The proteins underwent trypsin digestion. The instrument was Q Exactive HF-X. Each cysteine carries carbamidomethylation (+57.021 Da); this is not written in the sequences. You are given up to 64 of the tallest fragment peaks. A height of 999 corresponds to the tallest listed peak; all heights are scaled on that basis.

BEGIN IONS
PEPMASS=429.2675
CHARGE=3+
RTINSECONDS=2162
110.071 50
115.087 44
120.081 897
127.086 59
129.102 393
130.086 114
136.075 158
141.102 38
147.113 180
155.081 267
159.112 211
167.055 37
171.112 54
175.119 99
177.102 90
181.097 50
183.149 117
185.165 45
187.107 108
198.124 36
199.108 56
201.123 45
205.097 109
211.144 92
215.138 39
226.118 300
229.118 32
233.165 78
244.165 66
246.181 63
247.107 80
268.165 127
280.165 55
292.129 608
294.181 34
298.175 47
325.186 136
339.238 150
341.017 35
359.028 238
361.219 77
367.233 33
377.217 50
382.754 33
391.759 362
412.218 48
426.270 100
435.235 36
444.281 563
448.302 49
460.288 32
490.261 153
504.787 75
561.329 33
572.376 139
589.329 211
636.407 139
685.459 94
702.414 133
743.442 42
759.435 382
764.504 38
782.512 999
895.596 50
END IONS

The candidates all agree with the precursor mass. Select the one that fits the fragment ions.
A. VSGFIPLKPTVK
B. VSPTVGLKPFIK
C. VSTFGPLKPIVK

Answer: A
In terms of matched b and y ions, the counts are 10 for A, 2 for B and 3 for C.

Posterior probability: 99%
Fragment assignments: 120.081 -> immonium F, 129.102 -> y1-18, 130.086 -> y1-17, 147.113 -> y1, 159.112 -> a2, 171.112 -> internal PT-28, 177.102 -> internal GF-28, 181.097 -> internal PT-18, 183.149 -> internal IP-28, 187.107 -> b2, 199.108 -> internal PT, 201.123 -> internal TV, 205.097 -> internal GF, 211.144 -> internal IP, 226.118 -> b3-18, 246.181 -> y2, 280.165 -> internal PTV-18, 292.129 -> internal SGF, 298.175 -> internal PTV, 339.238 -> internal PLK, 367.233 -> y10(3+), 382.754 -> y7-18(2+), 391.759 -> y7(2+), 426.270 -> y4-18, 444.281 -> y4, 448.302 -> y8(2+), 572.376 -> y5, 636.407 -> internal PLKPTV, 685.459 -> y6, 764.504 -> y7-18, 782.512 -> y7, 895.596 -> y8